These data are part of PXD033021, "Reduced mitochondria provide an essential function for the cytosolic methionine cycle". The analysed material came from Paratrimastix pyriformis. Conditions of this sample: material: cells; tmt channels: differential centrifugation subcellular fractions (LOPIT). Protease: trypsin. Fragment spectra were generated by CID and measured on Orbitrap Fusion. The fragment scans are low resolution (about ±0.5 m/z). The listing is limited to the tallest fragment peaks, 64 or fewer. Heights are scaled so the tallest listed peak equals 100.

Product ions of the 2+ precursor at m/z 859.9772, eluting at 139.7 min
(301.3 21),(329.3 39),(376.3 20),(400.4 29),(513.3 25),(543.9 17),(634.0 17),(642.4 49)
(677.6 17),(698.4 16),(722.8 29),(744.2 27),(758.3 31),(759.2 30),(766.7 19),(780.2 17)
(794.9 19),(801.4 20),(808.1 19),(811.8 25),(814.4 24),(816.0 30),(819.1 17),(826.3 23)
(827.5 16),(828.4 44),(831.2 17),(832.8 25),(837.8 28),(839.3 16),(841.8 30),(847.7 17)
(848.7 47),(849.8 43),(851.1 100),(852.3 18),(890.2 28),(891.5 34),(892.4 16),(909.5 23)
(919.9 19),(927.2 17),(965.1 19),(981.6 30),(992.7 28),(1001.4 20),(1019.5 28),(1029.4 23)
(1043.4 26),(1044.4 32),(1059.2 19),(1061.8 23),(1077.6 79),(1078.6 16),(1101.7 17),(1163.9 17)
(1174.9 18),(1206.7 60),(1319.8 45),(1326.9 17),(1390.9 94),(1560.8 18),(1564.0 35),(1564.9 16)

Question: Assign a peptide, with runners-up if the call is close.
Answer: [TMT6plex]-VALEWTNMASLVR (very high)

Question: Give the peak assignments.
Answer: 851.1 precursor-H2O²⁺; 1390.9 y12; 1077.6 y9; 1206.7 y10; 642.4 b4; 1319.8 y11; 828.4 b5; 329.3 b1; 891.5 y8; 400.4 b2; 513.3 b3; 301.3 a1; 892.4 y8 isotope; 1078.6 y9 isotope

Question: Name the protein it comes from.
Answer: Transport protein particle (TRAPP) component (PAPYR_4871, A0ABQ8UJB8), residues 1498 to 1510.

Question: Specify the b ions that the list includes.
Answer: b1, b2, b3, b4 and b5.